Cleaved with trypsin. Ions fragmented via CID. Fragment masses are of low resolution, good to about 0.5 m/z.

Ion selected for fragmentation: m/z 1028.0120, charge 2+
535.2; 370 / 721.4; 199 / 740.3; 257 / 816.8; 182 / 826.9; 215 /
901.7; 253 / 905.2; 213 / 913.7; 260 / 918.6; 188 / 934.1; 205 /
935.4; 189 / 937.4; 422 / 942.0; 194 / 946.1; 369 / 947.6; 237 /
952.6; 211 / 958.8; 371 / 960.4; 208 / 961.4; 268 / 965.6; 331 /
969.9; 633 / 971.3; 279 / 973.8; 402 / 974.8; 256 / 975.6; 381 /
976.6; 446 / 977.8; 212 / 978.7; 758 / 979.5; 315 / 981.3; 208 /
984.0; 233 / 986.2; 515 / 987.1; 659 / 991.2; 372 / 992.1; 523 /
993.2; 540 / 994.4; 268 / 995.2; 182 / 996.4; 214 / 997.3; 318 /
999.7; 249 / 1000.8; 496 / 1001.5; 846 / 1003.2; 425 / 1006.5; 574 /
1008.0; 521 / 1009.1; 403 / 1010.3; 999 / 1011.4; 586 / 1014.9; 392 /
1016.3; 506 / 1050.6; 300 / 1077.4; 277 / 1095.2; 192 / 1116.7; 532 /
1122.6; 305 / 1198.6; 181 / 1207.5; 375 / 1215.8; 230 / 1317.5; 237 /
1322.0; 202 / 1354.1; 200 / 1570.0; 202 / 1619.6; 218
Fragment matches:
  535.2 y4
  721.4 y6
  740.3 y13²⁺
  918.6 y8-NH3
  935.4 y8
  1050.6 y9
  1317.5 b12-NH3
  1619.6 b15
Proposed sequence: AFLEDPANFDTLSVVFNR (high, 90%)
PTMs: none
Elemental formula: C94H139N23O29
Bonds covered: 6 of 17
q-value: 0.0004
Precursor neutral mass: 2054.009 Da
Order not fixed by the main ion series: A1-D5, P6-F9, T11-L12, S13-V14, F16-R18